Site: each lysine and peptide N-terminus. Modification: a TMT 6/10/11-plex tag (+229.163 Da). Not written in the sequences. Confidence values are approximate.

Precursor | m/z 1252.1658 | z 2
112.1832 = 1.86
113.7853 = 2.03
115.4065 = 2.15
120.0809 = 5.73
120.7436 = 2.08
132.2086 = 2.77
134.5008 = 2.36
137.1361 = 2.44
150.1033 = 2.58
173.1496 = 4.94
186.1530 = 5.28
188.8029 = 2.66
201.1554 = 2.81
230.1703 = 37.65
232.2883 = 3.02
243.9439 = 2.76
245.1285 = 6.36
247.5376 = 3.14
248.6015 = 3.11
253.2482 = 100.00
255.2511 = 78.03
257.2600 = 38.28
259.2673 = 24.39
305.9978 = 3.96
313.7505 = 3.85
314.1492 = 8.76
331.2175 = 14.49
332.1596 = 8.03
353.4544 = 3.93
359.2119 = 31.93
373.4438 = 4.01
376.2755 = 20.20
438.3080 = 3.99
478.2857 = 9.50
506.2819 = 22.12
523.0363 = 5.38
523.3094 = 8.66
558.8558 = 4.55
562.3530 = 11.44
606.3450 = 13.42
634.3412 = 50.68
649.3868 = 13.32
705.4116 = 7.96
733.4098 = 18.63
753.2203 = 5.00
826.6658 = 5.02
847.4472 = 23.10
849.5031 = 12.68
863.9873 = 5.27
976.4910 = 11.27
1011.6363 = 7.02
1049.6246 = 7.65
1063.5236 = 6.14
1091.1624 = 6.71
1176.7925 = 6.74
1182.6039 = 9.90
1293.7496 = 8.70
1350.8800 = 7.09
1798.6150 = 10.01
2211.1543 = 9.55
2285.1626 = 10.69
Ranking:
* EFQVNESFPFSISLSWK, confident, 99%
PTMs: only the fixed ones; Explained intensity: 45%; Backbone bonds with an ion: 13 of 16; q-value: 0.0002; Order not fixed by the main ion series: P9-F10, S11-I12, S13-L14
Annotated peaks: 120.08 is imm F, 230.17 is tag ion, 314.15 is int SFP-H2O, 331.22 is a1, 332.16 is int SFP, 359.21 is b1, 376.28 is y1, 478.29 is a2, 506.28 is b2, 562.35 is y2, 606.35 is a3, 634.34 is b3, 649.39 is y3, 705.41 is a4, 733.41 is b4, 847.45 is b5, 849.50 is y5, 976.49 is b6, 1049.62 is y7, 1063.52 is b7, 1293.75 is y9

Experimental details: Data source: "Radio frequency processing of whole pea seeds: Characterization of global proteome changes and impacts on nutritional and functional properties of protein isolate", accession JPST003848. Taxonomy: Lathyrus oleraceus subsp. oleraceus. Sample details: material: seed protein isolate. Protein digestion was performed with trypsin. Spectrometer: Q Exactive.